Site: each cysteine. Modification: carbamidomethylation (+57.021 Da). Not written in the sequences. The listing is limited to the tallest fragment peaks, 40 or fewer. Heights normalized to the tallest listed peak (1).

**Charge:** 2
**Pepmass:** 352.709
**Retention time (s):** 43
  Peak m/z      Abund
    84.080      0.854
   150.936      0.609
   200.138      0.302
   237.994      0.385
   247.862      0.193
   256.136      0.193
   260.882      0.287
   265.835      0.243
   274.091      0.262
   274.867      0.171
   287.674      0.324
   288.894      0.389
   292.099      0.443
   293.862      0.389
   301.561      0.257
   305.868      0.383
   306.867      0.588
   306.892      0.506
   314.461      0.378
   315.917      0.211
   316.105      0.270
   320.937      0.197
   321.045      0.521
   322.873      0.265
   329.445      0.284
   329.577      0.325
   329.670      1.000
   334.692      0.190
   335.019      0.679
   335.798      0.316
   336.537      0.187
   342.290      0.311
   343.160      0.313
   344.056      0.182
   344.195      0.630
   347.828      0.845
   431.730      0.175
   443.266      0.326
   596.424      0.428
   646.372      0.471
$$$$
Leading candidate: unassigned
Neutral mass: 703.403 Da

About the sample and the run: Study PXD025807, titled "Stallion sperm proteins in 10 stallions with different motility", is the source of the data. Derived from Equus caballus. Peptides were produced with trypsin as the protease. Fragmentation was carried out by CID.